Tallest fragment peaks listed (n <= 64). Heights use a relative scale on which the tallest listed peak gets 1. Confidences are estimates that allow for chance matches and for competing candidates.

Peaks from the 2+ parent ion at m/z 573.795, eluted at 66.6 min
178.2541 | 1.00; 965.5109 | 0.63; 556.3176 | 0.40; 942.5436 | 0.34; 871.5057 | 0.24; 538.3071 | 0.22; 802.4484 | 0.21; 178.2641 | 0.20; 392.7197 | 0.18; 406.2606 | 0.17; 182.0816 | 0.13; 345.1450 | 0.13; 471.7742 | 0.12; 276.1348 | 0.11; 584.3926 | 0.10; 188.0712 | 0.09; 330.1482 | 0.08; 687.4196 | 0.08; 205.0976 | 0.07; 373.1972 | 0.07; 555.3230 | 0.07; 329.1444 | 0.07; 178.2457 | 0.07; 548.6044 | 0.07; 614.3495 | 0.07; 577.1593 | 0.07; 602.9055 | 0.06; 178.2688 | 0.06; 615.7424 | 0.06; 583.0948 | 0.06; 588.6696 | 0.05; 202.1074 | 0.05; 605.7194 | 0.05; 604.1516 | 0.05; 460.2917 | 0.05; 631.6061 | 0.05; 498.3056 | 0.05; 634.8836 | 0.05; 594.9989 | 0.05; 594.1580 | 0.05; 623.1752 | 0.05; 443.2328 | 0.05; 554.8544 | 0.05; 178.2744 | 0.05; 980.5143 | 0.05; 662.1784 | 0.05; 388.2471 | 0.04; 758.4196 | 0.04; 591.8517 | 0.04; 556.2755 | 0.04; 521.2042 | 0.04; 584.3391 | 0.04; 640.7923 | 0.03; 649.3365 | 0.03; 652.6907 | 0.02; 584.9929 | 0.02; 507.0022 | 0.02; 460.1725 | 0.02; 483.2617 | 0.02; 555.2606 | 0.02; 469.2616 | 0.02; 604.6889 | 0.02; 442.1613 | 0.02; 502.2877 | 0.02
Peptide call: KLAFNLDYY
Confidence: 0.99
Could also be: n/a
Modified residues: none; Chemical formula: C56H79N11O15; Monoisotopic mass: 1145.5757 Da; Cleavages seen: 4 of 8; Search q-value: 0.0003; Protein: GPN-loop GTPase 2 (GPN2, Q9H9Y4); Protein positions: 188-196; Organism: Homo sapiens
Identified fragments: 182.0816 y1 +Y, 345.1450 y2 +Y, 460.1725 y3 +D, 460.2917 b4, 687.4196 b6 +NL, 802.4484 b7 +D, 965.5109 b8 +Y, 483.2617 b8^2, 442.1613 y3-H2O, 392.7197 b7-H2O^2

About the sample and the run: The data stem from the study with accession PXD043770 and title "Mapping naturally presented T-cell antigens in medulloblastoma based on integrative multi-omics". Source organism: Homo sapiens. No protease was added before measurement. Fragmentation by CID; spectra measured on Orbitrap Fusion Lumos.